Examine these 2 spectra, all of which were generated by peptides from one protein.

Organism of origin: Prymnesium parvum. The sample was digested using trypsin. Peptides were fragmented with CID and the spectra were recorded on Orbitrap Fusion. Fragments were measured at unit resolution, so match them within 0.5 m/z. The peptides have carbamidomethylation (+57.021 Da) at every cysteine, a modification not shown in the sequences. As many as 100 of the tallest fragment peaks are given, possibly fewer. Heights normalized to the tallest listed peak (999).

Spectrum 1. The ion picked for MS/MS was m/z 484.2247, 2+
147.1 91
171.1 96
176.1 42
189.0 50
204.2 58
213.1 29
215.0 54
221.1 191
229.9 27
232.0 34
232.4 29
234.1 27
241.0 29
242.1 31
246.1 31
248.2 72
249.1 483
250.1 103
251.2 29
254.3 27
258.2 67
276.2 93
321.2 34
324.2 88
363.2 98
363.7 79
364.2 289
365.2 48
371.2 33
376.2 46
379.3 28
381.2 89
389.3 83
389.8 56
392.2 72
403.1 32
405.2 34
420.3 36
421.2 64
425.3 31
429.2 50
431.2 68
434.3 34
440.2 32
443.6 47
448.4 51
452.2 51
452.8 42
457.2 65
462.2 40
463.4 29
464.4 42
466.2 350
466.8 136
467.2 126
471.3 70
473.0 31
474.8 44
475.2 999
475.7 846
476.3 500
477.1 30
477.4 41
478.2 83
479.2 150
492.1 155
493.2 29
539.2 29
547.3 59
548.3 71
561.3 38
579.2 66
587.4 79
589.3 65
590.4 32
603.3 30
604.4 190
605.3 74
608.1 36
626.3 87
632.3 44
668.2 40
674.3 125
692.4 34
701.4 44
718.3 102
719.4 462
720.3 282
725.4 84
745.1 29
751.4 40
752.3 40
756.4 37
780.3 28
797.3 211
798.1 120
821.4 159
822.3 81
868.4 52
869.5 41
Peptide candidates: {"[Gln->pyro-Glu]-QHDQSLEK": 0.99}
Labelled peaks: y1+ = 147.1, a2+ = 221.1, b2-NH3+ = 232.0, b2+ = 249.1, y2-H2O+ = 258.2, y2+ = 276.2, b3+ = 364.2, b3+ isotope = 365.2, y3-H2O+ = 371.2, y3+ = 389.3, precursor-H2O++ = 475.2, y4+ = 476.3, b4+ = 492.1, b4+ isotope = 493.2, b5-H2O+ = 561.3, b5+ = 579.2, y5+ = 604.4, y5+ isotope = 605.3, b6-H2O+ = 674.3, b6+ = 692.4, y6+ = 719.4, y6+ isotope = 720.3, b7+ = 821.4, b7+ isotope = 822.3

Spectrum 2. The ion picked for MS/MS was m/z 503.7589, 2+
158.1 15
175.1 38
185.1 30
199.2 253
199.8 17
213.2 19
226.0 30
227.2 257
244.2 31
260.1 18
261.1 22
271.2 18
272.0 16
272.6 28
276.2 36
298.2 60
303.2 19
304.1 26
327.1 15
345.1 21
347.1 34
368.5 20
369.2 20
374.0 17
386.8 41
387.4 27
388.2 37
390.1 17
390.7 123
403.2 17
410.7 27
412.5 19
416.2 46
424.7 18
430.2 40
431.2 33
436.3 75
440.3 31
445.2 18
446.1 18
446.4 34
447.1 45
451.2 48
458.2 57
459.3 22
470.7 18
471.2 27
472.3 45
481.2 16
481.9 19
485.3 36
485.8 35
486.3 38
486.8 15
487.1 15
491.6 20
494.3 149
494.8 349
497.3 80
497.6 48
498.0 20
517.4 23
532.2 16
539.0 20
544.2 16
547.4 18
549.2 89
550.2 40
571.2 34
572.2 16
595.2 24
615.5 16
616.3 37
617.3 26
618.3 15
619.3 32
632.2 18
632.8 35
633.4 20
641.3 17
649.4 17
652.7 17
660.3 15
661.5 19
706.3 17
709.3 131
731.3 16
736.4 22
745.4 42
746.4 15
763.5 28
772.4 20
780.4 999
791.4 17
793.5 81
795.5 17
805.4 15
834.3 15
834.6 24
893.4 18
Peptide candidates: {"LIACLCTR": 0.99}
Labelled peaks: y1+ = 175.1, a2+ = 199.2, b2+ = 227.2, y2+ = 276.2, b3+ = 298.2, y6++ = 390.7, a4+ = 430.2, y3+ = 436.3, b4-H2O+ = 440.3, b4+ = 458.2, b4+ isotope = 459.3, precursor-H2O++ = 494.8, y4+ = 549.2, y4+ isotope = 550.2, y5+ = 709.3, y6+ = 780.4

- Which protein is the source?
  Annexin (AB1Y20_001796, A0AB34KEK0).

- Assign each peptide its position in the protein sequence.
  LIACLCTR (107-114), QHDQSLEK (477-484).

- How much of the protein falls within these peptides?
  The coverage comes to 16 of 957 residues, or 2%.